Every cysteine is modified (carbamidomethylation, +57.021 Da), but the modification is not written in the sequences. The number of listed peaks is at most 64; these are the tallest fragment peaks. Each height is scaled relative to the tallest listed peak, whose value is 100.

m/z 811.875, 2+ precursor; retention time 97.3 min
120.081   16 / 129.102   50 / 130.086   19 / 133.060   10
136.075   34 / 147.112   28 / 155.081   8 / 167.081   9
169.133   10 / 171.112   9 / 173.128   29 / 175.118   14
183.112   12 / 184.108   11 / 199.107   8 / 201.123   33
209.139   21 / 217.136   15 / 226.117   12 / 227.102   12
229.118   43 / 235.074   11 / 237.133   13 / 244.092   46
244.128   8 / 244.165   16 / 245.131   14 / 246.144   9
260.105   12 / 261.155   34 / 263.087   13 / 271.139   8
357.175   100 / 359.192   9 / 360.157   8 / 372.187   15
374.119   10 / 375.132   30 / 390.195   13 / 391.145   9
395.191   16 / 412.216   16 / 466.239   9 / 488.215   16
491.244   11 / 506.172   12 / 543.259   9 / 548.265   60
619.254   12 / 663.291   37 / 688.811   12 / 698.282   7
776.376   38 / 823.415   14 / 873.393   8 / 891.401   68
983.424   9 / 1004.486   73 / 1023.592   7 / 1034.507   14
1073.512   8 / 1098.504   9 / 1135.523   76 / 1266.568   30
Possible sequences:
- IDQMMLDLDGTENK (0.99)
PTMs: none
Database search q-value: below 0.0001
Protein match: phosphopyruvate hydratase (eno1b, A0A671XLB5)
Protein positions: 139-152
Measured neutral mass: 1621.735 Da
Fragment matches:
147.11,y1 +K
261.16,y2 +N
390.20,y3 +E
491.24,y4 +T
548.27,y5 +G
663.29,y6 +D
776.38,y7 +L
891.40,y8 +D
1004.49,y9 +L
1135.52,y10 +M
1266.57,y11 +M
229.12,b2 +ID
357.18,b3 +Q
488.22,b4 +M
619.25,b5 +M
129.10,y1-H2O
130.09,y1-NH3
244.13,y2-NH3
372.19,y3-H2O
873.39,y8-H2O
688.81,y12-H2O++
201.12,a2
217.14,internal-ML-CO
244.09,internal-DQ
245.13,internal-ML
260.11,internal-QM
263.09,internal-MM
360.16,internal-MLD
375.13,internal-DQM
391.15,internal-QMM
506.17,internal-DQMM

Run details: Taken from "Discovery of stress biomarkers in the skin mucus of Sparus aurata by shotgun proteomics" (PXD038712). The material is from Sparus aurata. Sample conditions: material: skin mucus; treatment: hypoxia. The digesting enzyme was trypsin. The mass spectrometer used for acquisition was Q Exactive.